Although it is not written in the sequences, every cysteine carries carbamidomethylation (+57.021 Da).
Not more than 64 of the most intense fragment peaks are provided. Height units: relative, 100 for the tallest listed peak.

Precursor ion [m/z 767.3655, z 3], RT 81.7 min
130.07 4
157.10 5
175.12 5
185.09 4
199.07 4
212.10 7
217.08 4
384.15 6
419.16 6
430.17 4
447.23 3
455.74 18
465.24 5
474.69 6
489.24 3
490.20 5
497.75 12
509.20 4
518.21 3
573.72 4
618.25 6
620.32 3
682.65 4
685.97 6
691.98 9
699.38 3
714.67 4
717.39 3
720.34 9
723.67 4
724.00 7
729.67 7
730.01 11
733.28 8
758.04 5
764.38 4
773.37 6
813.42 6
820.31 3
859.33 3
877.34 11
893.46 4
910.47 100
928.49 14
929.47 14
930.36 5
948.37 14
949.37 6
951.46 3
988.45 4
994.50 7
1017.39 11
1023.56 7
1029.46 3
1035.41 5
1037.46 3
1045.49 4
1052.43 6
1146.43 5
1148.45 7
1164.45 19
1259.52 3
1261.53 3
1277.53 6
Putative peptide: no confident match

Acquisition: Sample origin: Homo sapiens. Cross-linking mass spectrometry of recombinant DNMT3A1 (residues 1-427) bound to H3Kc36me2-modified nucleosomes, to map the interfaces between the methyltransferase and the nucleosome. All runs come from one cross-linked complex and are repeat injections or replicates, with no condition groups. Conditions of this sample: material: recombinant DNMT3A1 (1-427) in complex with H3Kc36me2 nucleosomes; treatment: EDC/sulfo-NHS cross-linking; extract: gel bands above DNMT3A1 1-427, tryptic digest. Peptides were generated by digestion with trypsin. The mass spectrometer was Orbitrap Fusion Lumos.